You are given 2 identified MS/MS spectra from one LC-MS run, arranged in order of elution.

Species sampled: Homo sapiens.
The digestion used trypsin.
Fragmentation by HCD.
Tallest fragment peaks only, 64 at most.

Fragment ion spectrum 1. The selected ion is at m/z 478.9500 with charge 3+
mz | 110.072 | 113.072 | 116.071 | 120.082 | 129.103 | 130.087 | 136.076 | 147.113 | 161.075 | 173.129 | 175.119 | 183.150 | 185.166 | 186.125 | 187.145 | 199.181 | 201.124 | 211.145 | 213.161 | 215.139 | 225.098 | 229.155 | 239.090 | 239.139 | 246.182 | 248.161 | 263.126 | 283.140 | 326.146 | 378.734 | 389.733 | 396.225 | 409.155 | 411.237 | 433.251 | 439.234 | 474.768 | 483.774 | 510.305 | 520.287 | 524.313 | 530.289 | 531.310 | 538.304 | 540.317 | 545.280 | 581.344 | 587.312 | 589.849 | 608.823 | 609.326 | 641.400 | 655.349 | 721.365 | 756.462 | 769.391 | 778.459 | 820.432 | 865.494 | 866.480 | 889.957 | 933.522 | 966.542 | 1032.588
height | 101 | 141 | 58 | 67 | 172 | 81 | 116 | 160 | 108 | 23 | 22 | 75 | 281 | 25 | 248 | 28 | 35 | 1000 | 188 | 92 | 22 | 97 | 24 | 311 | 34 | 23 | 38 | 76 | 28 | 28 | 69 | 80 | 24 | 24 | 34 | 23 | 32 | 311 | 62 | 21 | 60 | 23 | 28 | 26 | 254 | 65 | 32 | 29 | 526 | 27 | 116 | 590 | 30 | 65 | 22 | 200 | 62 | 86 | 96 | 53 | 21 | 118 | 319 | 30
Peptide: [Acetyl]-TIVITSHPGQIVK 0.99
Peak labels: immonium H 110.072 | a1 116.071 | y1-H2O 129.103 | y1-NH3 130.087 | y1 147.113 | internal IV-CO 185.166 | internal IT-CO 187.145 | internal IV 213.161 | internal IT 215.139 | internal SH 225.098 | a2 229.155 | b2-H2O 239.139 | y2 246.182 | internal PGQ 283.140 | internal TSH 326.146 | y7++ 389.733 | internal PGQI 396.225 | y8++ 433.251 | internal ITSH 439.234 | b9++ 474.768 | y9++ 483.774 | y10-H2O++ 531.310 | y10++ 540.317 | y11-NH3++ 581.344 | y11++ 589.849 | y6 641.400 | y7 778.459 | y8 865.494 | y9 966.542

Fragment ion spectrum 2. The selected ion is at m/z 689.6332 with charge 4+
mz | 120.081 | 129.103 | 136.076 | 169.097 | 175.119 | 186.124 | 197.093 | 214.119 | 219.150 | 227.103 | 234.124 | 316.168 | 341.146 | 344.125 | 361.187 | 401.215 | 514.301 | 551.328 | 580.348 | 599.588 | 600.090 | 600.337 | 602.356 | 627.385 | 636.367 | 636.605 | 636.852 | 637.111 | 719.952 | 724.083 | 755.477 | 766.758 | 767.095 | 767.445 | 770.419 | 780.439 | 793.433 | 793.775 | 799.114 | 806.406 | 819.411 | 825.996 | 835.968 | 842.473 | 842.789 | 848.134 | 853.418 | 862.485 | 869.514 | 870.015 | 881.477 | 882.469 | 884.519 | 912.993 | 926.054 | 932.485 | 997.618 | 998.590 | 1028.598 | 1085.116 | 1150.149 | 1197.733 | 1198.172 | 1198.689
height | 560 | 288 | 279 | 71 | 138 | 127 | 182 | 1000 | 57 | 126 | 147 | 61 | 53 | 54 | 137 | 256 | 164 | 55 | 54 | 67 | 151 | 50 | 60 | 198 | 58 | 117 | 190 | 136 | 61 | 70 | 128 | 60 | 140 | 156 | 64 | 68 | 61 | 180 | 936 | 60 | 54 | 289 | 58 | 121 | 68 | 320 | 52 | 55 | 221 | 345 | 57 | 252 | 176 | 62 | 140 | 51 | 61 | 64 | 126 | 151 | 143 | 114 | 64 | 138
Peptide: VNFPENGFLSPDKLSLLEKLLPER 0.99
Peak labels: immonium F 120.081 | y1 175.119 | a2 186.124 | b2-NH3 197.093 | b2 214.119 | internal PE 227.103 | internal PEN 341.146 | b3 361.187 | y3 401.215 | y4 514.301 | y21++++ 599.588 | y5 627.385 | y12++ 719.952 | y6 755.477 | y20+++ 766.758 | y20+++ isotope 767.095 | y21+++ 799.114 | y14++ 825.996 | y22+++ 848.134 | y15++ 869.514 | y15++ isotope 870.015 | y7 884.519 | y16++ 926.054 | y8 997.618 | y19++ 1085.116 | y10 1197.733 | y21++ 1198.172